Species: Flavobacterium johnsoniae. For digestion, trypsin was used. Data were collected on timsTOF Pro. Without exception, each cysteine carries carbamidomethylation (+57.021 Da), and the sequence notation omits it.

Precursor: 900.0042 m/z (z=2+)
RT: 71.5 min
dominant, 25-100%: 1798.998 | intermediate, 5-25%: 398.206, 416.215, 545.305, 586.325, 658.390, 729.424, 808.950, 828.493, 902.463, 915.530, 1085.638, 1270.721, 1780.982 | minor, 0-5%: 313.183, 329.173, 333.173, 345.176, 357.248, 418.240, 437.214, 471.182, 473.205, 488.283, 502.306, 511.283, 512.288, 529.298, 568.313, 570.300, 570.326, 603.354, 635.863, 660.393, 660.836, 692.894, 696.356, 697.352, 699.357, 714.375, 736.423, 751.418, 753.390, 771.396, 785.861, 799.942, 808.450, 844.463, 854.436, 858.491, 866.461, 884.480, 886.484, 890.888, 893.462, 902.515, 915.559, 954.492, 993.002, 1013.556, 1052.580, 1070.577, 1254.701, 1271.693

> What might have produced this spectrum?
IASGSLGQGLSVALGAAQAK, confident

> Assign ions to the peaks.
prec (1798.998); y8 (729.424); y12 (1085.638); y10 (915.530); y14 (1270.721); b7 (586.325); y6 (545.305); b5 (416.215); y7 (658.390); b5-H2O (398.206); y9 (828.493); b10-H2O (866.461); b14 (1254.701); b9 (771.396); y5 (488.283); b10 (884.480); b12-H2O (1052.580); b8 (714.375); b7-H2O (568.313); b8-NH3 (697.352); b6-H2O (511.283); b6 (529.298); b8-H2O (696.356); b11-NH3 (954.492); internal SGSL (345.176); b12 (1070.577); b9-H2O (753.390); y14(2+) (635.863)

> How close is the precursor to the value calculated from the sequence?
With a calculated m/z of 900.0047, the error comes to -0.6 ppm.

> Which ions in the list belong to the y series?
y5, y6, y7, y8, y9, y10, y12 and y14.

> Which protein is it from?
Transketolase (SAMN05444388_10326, A0A1M7E1N8), residues 116 to 135.